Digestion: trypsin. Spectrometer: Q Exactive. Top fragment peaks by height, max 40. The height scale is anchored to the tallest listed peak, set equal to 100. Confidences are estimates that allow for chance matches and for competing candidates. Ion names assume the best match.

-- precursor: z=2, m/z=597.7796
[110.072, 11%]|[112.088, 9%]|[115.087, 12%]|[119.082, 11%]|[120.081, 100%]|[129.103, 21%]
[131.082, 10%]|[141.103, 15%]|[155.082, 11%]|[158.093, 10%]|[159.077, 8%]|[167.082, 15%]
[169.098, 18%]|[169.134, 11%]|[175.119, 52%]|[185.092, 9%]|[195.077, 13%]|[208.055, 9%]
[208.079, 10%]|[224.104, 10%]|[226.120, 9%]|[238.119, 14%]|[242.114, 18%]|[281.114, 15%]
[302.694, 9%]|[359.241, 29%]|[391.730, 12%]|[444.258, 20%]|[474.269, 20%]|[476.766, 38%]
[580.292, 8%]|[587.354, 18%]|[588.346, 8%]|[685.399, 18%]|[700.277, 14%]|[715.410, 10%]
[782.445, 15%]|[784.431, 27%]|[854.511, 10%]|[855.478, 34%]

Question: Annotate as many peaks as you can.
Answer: y(1) 175.119 | y(3) 359.241 | y(4) 474.269 | y(5) 587.354 | y(6) 715.410 | b(3) 242.114 | y(1)-17 158.093 | y(7)-98 784.431 | y(8)-98 855.478 | y(9)-98^2 476.766 | b(3)-18 224.104 | internal GPA 226.120 | R-17 immonium 112.088

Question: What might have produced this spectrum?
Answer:
1. SGPAS(ph)QLDLAR, confident

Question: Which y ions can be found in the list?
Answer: y1, y3, y4, y5 and y6.